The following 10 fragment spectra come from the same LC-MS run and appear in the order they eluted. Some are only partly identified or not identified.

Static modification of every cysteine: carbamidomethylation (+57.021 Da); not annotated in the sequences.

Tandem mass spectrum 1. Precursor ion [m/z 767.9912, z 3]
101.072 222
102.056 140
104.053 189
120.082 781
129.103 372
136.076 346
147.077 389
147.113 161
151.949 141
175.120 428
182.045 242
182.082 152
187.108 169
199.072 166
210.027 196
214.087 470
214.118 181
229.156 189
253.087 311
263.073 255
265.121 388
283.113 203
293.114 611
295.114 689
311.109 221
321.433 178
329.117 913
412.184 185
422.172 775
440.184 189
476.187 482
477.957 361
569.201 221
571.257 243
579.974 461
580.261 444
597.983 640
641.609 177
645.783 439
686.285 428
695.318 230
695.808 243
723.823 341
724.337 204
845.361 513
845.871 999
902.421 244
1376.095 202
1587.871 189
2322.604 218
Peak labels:
253.087: y2 +M(+15.99)S
580.261: b10(2+)
645.783: b11(2+) +M
695.318: b12(2+) +V
723.823: b13(2+) +G
845.361: b16(2+) +AGD
571.257: b10-18(2+)
102.056: immonium E
104.053: immonium M
136.076: immonium Y
Best match: YNAVRHESDSMVGAGDIMDM(+15.99)S with an M+1 precursor - high; YNAVRHESDSMVGAGDIM(+15.99)DMS with an M+1 precursor - very low
The peaks do not settle the modification site.
Chemical formula: C92H145N27O36S3 | Calculated monoisotopic mass: 2299.9508 Da | Bond coverage: 6 of 20 | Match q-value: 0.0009 | Neutral mass: 2300.952 Da (M+1 peak)

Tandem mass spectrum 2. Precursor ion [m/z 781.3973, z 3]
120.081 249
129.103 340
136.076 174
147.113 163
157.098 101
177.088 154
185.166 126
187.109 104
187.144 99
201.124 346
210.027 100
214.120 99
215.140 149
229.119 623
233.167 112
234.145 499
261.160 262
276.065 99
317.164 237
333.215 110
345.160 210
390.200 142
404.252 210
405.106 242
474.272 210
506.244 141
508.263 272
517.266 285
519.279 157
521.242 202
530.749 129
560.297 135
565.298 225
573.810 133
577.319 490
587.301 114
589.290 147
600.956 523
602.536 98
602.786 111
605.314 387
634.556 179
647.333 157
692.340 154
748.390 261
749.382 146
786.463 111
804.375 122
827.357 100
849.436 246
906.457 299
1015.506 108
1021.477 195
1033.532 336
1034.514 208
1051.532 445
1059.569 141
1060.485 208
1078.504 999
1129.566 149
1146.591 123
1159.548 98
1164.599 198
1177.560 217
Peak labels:
147.113: y1 +K
234.145: y2 +S
333.215: y3 +V
404.252: y4 +A
519.279: y5 +D
647.333: y6 +Q
748.390: y7 +T
906.457: y9 +GT
1021.477: y10 +D
1078.504: y11 +G
1177.560: y12 +V
589.290: y12(2+)
229.119: b2 +VE
849.436: b7
1051.532: b9 +TT
1164.599: b10 +I
129.103: y1-18
1060.485: y11-18
530.749: y11-18(2+)
1159.548: y12-18
1033.532: b9-18
1034.514: b9-17
517.266: b9-18(2+)
1146.591: b10-18
573.810: b10-18(2+)
201.124: a2
157.098: int. VG
187.109: int. VS
187.144: int. LT-28
215.140: int. LT
136.076: immonium Y
Best match: VELTKDYTTIVGDGTTQDAVSK with an M+1 precursor - very high
Chemical formula: C100H165N25O39 | Calculated monoisotopic mass: 2340.1697 Da | Bond coverage: 14 of 21 | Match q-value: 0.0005 | Organism: Marchantia polymorpha | Neutral mass: 2341.170 Da (M+1 peak)

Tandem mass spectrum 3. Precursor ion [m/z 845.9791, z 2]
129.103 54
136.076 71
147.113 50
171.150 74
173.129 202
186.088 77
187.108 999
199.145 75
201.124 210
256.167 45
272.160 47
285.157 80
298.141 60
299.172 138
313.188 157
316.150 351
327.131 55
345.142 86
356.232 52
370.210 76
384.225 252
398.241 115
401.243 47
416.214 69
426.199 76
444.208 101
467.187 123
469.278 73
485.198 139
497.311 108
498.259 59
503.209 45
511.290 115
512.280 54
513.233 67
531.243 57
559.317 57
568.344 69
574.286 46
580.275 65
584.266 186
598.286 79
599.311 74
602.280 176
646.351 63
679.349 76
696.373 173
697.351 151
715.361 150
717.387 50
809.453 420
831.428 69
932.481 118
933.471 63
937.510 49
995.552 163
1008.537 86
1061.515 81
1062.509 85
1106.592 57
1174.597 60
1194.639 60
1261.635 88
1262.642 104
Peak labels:
187.108: y2 +PA
995.552: y10
1194.639: y12 +AQ
199.145: b2 +VV
313.188: b3 +N
384.225: b4 +A
497.311: b5 +L
568.344: b6 +A
696.373: b14(2+)
1106.592: y11-17
171.150: a2
356.232: a4
256.167: int. ALA
285.157: int. VNA
299.172: int. NAL
370.210: int. NALA
398.241: int. VNAL
511.290: int. PIDGK
Best match: VVNALAQPIDGKGQIPA - very high
Chemical formula: C75H127N21O23 | Calculated monoisotopic mass: 1689.9414 Da | Precursor mass error: +1.3 ppm | Bond coverage: 8 of 16 | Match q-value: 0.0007 | Organism: Marchantia polymorpha | Neutral mass: 1689.944 Da

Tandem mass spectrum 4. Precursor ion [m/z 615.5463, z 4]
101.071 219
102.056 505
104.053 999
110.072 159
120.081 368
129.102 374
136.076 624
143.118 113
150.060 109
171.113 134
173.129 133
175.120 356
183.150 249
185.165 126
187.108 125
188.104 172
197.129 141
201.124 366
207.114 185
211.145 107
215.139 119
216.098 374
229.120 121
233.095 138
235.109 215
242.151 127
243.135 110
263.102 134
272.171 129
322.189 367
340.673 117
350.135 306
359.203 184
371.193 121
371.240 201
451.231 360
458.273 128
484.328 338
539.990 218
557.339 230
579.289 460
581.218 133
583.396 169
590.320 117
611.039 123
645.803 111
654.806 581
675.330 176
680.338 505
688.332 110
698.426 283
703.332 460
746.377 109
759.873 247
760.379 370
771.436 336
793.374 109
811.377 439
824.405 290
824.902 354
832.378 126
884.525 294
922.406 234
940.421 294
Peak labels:
175.120: y1 +R
322.189: y2 +F
451.231: y3 +E
579.289: y4 +Q
680.338: y5 +T
340.673: y5(2+)
811.377: y6 +M
940.421: y7 +E
654.806: b11(2+)
703.332: b12(2+) +P
759.873: b13(2+) +I
824.405: b14(2+) +E
793.374: y6-18
922.406: y7-18
645.803: b11-18(2+)
611.039: precursor-17(4+)
183.150: int. PI-28
187.108: int. VS
211.145: int. PI
215.139: int. IE-28
233.095: int. MT
243.135: int. IE
101.071: immonium Q
102.056: immonium E
104.053: immonium M
120.081: immonium F
136.076: immonium Y
760.379: b13(2+) 13C
824.902: b14(2+) 13C
Best match: YDDSEKRVVSEPIEMTQEFR with an M+1 precursor - high
Chemical formula: C105H164N28O38S | Calculated monoisotopic mass: 2457.1482 Da | Bond coverage: 9 of 19 | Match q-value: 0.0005 | Organism: Marchantia polymorpha | Neutral mass: 2458.156 Da (M+1 peak)

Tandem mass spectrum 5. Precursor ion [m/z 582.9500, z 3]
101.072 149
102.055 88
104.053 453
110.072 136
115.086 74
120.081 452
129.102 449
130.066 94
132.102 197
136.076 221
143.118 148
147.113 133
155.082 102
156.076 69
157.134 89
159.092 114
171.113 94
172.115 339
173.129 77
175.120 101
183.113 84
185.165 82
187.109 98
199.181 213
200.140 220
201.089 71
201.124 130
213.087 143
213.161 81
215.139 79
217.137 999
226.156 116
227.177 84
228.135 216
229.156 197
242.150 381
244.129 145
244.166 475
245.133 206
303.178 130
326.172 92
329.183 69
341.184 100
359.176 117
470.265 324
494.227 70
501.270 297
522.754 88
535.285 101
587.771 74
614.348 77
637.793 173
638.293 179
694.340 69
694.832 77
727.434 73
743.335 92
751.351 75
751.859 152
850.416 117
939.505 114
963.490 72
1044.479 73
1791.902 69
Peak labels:
147.113: y1 +K
244.166: y2 +P
535.285: y5 +GSF
850.416: y7 +WE
1044.479: y9 +GH
522.754: y9(2+)
637.793: y11(2+) +TE
694.340: y12(2+) +L
751.351: y13(2+) +N
245.133: b2 +ML
359.176: b3 +N
129.102: y1-18
226.156: y2-18
743.335: b13-17(2+)
217.137: a2
329.183: int. NLT
102.055: immonium E
104.053: immonium M
110.072: immonium H
120.081: immonium F
159.092: immonium W
638.293: y11(2+) 13C
751.859: y13(2+) 13C
Best match: MLNLTEGHWEGSFPK with an M+1 precursor - very high
Chemical formula: C79H116N20O23S | Calculated monoisotopic mass: 1744.8243 Da | Bond coverage: 8 of 14 | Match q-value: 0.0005 | Neutral mass: 1745.828 Da (M+1 peak)

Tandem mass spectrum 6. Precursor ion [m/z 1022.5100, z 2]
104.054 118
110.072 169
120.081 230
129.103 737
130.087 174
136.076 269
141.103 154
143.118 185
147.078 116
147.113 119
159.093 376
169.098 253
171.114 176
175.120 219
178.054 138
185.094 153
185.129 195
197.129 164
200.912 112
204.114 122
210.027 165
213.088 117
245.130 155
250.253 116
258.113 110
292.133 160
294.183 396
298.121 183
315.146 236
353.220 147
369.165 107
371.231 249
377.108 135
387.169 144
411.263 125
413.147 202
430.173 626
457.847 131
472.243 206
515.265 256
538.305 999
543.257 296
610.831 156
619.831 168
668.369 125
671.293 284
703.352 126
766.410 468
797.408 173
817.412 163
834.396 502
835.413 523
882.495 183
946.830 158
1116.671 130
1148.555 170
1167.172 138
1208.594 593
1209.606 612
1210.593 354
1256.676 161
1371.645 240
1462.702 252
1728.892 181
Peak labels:
147.113: y1 +K
294.183: y2 +F
538.305: y4 +PF
1208.594: y11
1371.645: y12 +Y
315.146: b2 +WQ
430.173: b3 +D
543.257: b4 +I
129.103: y1-18
130.087: y1-17
298.121: b2-17
413.147: b3-17
515.265: a4
120.081: immonium F
136.076: immonium Y
159.093: immonium W
1209.606: y11 13C
Best match: WQDIKYPGSVSQDPFFK with an M+2 precursor - very high
Chemical formula: C97H136N22O27 | Calculated monoisotopic mass: 2040.9945 Da | Bond coverage: 8 of 16 | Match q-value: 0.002 | Organism: Marchantia polymorpha | Neutral mass: 2043.005 Da (M+2 peak)

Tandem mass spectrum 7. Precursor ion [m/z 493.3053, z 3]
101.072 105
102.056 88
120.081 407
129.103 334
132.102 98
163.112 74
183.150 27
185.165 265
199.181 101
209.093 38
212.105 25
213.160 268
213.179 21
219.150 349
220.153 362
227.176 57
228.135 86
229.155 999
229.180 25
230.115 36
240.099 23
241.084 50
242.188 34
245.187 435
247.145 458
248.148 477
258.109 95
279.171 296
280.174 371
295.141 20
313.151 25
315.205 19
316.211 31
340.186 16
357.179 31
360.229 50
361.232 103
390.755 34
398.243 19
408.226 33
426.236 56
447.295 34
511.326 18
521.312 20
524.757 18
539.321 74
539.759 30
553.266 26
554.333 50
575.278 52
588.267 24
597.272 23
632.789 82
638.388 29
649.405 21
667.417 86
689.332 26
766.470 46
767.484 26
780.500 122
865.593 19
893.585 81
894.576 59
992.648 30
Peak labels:
132.102: y1 +L
229.155: y2 +P
227.176: b2 +IL
667.417: b7
780.500: b8 +L
390.755: b8(2+)
893.585: b9 +I
447.295: b9(2+)
992.648: b10 +V
340.186: y3-18
649.405: b7-18
199.181: a2
865.593: a9
212.105: int. PGG
313.151: int. PGGT
357.179: int. VQE
426.236: int. PGGTL
539.321: int. PGGTLI
101.072: immonium Q
102.056: immonium E
Best match: ILKPGGTLIVQEPL - very high
Chemical formula: C69H120N16O19 | Calculated monoisotopic mass: 1476.8916 Da | Precursor mass error: +1.7 ppm | Bond coverage: 7 of 13 | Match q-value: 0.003 | Organism: Marchantia polymorpha | Neutral mass: 1476.894 Da

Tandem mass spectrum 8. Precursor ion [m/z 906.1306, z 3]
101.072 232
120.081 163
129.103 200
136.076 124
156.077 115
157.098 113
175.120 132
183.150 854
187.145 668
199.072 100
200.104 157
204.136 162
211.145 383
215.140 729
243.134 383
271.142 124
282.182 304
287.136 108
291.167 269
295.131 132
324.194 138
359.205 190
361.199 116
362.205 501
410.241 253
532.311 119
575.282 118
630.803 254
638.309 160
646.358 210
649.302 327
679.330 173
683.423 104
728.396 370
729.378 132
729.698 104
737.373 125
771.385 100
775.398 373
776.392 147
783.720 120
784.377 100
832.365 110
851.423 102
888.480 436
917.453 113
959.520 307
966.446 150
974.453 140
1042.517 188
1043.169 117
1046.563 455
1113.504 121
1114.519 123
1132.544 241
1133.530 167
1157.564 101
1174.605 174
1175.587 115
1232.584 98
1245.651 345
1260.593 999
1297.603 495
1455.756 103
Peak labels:
204.136: y2 +GK
291.167: y3 +S
362.205: y4 +A
532.311: y6 +AV
646.358: y7 +N
775.398: y8 +E
888.480: y9 +I
959.520: y10 +A
1046.563: y11 +S
1174.605: y12 +Q
1245.651: y13 +A
728.396: y15(2+) +PI
215.140: b2 +TI
974.453: b8
1132.544: b10 +SA
1260.593: b11 +Q
630.803: b11(2+)
679.330: b12(2+) +P
771.385: b14(2+) +IA
129.103: y1-18
1157.564: y12-17
1114.519: b10-18
187.145: a2
183.150: int. PI-28
200.104: int. AQ
211.145: int. PI
243.134: int. IE
282.182: int. PIA
287.136: int. SAQ
410.241: int. AQPI
101.072: immonium Q
Best match: TIVDMREESAQPIAQSAIENAVASGK with an M+1 precursor - very high
Chemical formula: C113H191N33O42S | Calculated monoisotopic mass: 2714.3545 Da | Bond coverage: 16 of 25 | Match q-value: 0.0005 | Neutral mass: 2715.370 Da (M+1 peak)

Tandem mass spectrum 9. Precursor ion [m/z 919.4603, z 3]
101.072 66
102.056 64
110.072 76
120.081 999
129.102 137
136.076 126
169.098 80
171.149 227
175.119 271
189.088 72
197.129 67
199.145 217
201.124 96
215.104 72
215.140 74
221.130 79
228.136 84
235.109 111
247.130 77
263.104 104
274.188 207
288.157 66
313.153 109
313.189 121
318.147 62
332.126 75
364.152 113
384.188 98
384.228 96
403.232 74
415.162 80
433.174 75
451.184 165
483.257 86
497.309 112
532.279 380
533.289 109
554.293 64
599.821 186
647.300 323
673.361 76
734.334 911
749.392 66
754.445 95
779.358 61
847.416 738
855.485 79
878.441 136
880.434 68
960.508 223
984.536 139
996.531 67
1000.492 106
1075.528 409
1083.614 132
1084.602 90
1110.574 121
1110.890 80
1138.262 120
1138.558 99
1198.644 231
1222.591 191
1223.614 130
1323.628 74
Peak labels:
175.119: y1 +R
274.188: y2 +V
403.232: y3 +E
532.279: y4 +E
647.300: y5 +D
734.334: y6 +S
847.416: y7 +L
960.508: y8 +I
1075.528: y9 +D
1222.591: y10 +F
1323.628: y11 +T
199.145: b2 +VV
313.189: b3 +N
384.228: b4 +A
497.309: b5 +L
754.445: b7 +KE
855.485: b8 +T
984.536: b9 +E
1083.614: b10 +V
1198.644: b11 +D
599.821: b11(2+)
673.361: b12(2+) +F
171.149: a2
189.088: int. ST
201.124: int. LS
215.104: int. VD
235.109: int. FS
263.104: int. DF
364.152: int. TFD
451.184: int. DFST
102.056: immonium E
120.081: immonium F
Best match: VVNALKETEVDFSTFDILSDEEVR with an M+1 precursor - very high
Chemical formula: C121H191N29O44 | Calculated monoisotopic mass: 2754.3600 Da | Bond coverage: 21 of 23 | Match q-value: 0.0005 | Organism: Marchantia polymorpha | Neutral mass: 2755.359 Da (M+1 peak)

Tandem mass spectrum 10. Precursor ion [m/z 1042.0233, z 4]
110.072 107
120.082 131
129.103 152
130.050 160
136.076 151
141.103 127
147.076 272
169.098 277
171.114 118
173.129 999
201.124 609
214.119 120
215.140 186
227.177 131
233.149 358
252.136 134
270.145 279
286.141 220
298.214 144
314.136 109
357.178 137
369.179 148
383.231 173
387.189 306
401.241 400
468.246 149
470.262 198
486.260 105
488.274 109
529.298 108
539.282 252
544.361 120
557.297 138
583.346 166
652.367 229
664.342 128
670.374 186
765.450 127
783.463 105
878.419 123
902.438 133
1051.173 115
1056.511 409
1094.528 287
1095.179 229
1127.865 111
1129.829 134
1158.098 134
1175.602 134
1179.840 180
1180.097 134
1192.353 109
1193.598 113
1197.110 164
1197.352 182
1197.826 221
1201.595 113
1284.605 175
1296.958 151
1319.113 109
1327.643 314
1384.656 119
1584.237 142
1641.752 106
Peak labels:
544.361: y5
1327.643: y23(2+)
1584.237: y28(2+)
1056.511: y28(3+)
1094.528: y29(3+) +N
201.124: b2 +TV
387.189: b4 +AD
486.260: b5 +V
557.297: b6 +A
670.374: b7 +L
783.463: b8 +L
1296.958: b35(3+)
129.103: y1-18
1319.113: y23-17(2+)
369.179: b4-18
468.246: b5-18
539.282: b6-18
652.367: b7-18
765.450: b8-18
173.129: a2
529.298: a6
171.114: int. VA
214.119: int. VN
227.177: int. LL
286.141: int. VAD
298.214: int. ALL
314.136: int. PTD
357.178: int. ADVA
136.076: immonium Y
Best match: TVADVALLVNPTDSISSNSEQESYEDLIREVEDRLAGK with an M+2 precursor - moderate; TVADVALLVN(+0.98)PTDSISSNSEQESYEDLIREVEDRLAGK with an M+1 precursor - very low
The 1 Da shift has two readings: isotope or deamidation.
Neutral mass: 4164.064 Da (M+2 peak)

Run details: In terms of species, the sample is from Marchantia polymorpha. The proteins had been digested by trypsin. For these measurements the instrument was Q Exactive and fragmentation was done by HCD.